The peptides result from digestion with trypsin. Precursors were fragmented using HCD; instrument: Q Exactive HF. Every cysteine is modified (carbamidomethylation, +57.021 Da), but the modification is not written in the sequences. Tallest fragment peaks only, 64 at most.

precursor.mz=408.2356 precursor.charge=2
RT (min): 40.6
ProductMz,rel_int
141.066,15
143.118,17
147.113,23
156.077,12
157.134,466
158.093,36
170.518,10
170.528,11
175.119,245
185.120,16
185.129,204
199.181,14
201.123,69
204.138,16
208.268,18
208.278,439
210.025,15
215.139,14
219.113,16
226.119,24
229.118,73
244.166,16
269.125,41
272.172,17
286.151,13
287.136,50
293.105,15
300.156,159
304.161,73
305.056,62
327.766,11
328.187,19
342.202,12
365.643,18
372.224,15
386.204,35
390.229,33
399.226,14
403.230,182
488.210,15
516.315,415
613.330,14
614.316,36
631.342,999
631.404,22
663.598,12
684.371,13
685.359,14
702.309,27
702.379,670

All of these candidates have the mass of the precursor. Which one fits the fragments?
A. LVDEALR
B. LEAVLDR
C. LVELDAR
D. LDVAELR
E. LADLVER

E, i.e. LADLVER.

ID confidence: 99%
Annotated peaks:
631.342: y5
702.379: y6
157.134: a2
516.315: y4
175.119: y1
185.129: b2
403.230: y3
300.156: b3
304.161: y2
229.118: internal DL
201.123: internal DL-CO
287.136: y2-NH3
158.093: y1-NH3
614.316: y5-NH3
386.204: y3-NH3
328.187: internal DLV
685.359: y6-NH3
399.226: prec-H2O++
613.330: y5-H2O
286.151: y2-H2O
684.371: y6-H2O
342.202: internal LVE